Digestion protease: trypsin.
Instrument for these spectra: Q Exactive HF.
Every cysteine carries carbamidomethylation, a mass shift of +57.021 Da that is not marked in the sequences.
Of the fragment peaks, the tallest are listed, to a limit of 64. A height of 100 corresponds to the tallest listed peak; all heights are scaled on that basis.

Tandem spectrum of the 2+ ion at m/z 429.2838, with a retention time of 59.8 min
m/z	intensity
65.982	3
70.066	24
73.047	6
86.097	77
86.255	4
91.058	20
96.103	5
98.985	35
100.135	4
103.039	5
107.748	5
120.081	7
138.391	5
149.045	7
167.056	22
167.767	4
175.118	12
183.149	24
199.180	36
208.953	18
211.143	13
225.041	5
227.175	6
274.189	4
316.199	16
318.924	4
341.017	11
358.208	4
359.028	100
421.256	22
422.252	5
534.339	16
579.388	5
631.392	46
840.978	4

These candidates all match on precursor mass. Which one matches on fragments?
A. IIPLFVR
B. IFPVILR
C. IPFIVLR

Best fit: A
Ion types: b and y; matched: 7 for A, 2 for B and 3 for C.

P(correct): 0.99
Annotated peaks:
imm. P	70.066
imm. L/I	86.097
imm. F	120.081
y(1)	175.118
int. IP-CO	183.149
a(2)	199.180
int. IP	211.143
b(2)	227.175
y(2)	274.189
y(5)++	316.199
y(3)	421.256
y(4)	534.339
y(5)	631.392